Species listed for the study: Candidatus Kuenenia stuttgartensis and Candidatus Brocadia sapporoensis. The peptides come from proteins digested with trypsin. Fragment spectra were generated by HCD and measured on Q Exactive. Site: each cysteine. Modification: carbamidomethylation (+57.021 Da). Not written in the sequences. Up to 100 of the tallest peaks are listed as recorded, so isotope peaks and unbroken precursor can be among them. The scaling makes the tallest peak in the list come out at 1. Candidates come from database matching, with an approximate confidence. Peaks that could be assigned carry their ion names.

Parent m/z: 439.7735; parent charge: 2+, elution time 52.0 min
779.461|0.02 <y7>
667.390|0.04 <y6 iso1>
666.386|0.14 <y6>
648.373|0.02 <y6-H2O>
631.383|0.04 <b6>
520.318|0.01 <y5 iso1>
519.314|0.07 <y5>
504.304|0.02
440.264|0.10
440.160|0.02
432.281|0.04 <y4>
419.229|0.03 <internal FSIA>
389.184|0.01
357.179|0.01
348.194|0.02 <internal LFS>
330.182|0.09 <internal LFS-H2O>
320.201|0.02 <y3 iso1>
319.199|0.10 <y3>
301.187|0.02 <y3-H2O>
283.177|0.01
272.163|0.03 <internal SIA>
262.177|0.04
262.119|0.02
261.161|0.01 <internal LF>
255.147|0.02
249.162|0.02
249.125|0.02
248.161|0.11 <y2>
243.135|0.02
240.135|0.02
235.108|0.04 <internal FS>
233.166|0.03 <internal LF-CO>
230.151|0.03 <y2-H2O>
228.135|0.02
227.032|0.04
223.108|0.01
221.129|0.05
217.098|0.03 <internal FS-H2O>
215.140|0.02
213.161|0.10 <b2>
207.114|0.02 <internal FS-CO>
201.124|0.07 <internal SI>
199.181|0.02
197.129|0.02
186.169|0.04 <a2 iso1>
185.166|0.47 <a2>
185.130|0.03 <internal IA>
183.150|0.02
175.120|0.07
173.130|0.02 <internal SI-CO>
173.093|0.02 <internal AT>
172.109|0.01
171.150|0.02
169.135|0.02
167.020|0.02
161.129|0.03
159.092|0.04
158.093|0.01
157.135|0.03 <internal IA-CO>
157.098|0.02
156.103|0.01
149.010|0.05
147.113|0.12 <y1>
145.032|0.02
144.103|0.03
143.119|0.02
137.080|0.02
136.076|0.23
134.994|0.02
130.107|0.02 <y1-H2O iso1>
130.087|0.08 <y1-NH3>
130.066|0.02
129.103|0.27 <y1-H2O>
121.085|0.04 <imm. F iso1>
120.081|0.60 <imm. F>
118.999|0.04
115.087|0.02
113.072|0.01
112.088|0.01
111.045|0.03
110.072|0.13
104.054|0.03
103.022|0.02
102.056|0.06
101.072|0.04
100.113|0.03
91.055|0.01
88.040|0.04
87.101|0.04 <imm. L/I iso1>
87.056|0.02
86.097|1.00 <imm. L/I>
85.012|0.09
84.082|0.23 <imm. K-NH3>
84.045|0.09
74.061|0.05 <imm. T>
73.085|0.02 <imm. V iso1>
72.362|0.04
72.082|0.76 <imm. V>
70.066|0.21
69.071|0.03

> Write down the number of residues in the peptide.
A total of 8 residues.

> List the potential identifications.
VLFSIATK
Assignment confidence: high

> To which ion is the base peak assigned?
That's imm. L/I at m/z 86.097, in other words the immonium ion of leucine or isoleucine.

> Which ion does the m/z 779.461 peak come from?
The peak at m/z 779.461 is y7: the last 7 residues (LFSIATK), charge 1+.

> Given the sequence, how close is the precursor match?
Calculated m/z: 439.7709; error: +5.8 ppm.

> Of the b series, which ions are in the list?
b2 and b6.